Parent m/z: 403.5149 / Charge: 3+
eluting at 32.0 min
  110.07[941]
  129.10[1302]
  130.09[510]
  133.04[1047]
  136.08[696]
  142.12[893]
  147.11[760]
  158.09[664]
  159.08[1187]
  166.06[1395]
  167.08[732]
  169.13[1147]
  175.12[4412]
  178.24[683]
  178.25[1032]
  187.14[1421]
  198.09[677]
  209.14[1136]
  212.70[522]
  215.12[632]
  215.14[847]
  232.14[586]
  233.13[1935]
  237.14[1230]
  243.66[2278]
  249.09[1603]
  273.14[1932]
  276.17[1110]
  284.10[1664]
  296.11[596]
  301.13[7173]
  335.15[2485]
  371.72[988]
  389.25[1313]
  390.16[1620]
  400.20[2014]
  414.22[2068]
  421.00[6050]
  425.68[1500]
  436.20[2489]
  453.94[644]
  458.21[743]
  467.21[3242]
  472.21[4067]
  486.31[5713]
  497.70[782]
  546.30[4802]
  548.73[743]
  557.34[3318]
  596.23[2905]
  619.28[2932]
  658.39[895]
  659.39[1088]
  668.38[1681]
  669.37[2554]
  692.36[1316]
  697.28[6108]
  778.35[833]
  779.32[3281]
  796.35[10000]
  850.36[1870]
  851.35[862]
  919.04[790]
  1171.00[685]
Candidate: ITGSAC(+57.02)FHC(+57.02)R 99%
Modifications: carbamidomethylation on C6 and carbamidomethylation on C9
Formula: C49H77N17O15S2
Calculated monoisotopic mass: 1207.5226 Da
Precursor error: +0.2 ppm
Matched intensity: 22%
Bonds covered: 7 of 9
Protein: CCHC-type domain-containing protein (CELE_F07E5.5, P91223)
Protein positions: 226-235
Measured neutral mass: 1207.523 Da
Identified fragments: H immonium at 110.07; C(cam) immonium at 133.04; y1-NH3 at 158.09; y1 at 175.12; a2 at 187.14; b2 at 215.14; y2 at 335.15; y5^2 at 390.16; y6^2 at 425.68; y3 at 472.21; y8^2 at 497.70; y4 at 619.28; y5 at 779.32; y6 at 850.36

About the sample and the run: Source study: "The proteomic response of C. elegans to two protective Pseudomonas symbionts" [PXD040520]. This one is from Caenorhabditis elegans. Recorded for this sample: material: whole body; genotype: wild type; treatment: Escherichia coli OP50 (control); time: 12 h post L4 (young adult); medium: peptone-free medium plates. The protease used was trypsin. Instrument = Orbitrap Fusion Lumos; fragmentation = HCD.